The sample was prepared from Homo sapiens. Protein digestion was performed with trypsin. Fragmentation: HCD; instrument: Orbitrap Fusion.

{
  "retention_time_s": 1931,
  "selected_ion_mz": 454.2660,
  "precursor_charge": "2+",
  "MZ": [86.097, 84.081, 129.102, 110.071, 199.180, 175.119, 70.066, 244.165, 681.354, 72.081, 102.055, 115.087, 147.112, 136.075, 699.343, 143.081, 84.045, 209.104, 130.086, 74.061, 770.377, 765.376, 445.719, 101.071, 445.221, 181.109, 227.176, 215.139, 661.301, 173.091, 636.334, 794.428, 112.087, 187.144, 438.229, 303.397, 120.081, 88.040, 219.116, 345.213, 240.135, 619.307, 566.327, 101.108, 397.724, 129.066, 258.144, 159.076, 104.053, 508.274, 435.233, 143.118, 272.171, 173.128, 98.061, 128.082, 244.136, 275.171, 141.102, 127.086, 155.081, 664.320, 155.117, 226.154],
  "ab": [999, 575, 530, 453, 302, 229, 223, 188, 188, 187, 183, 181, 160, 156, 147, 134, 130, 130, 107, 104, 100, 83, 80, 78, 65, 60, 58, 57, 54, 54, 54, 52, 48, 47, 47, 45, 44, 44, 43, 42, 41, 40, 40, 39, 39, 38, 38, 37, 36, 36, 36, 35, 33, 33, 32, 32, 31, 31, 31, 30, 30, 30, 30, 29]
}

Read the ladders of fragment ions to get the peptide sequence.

The precursor m/z of 454.2660 at charge 2+ translates to a neutral mass of 906.517 Da.

From a start of water plus a proton (19.018), the y ions read from the C-terminal end:
y1 147.112: +128.094 = K
y2 275.171: +128.059 = Q
y3 438.229: +163.058 = Y
y4 566.327: +128.098 = K
y5 681.354: +115.027 = D
y6 794.428: +113.074 = L/I
Subtract the last y ion from the whole peptide (MH+): 113.10 = L/I

LIDKYQK matches; calculated mass 906.517 Da. Telling L from I takes more than these masses.

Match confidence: 99%
Labelled peaks: 147.112 y1 | 275.171 y2 | 438.229 y3 | 566.327 y4 | 681.354 y5 | 794.428 y6 | 397.724 y6++ | 227.176 b2 | 129.102 y1-H2O | 130.086 y1-NH3 | 258.144 y2-NH3 | 664.320 y5-NH3 | 199.180 a2 | 84.045 Q-NH3 immonium | 84.081 K-NH3 immonium | 86.097 L/I immonium | 88.040 D immonium | 101.071 Q immonium | 101.108 K immonium | 136.075 Y immonium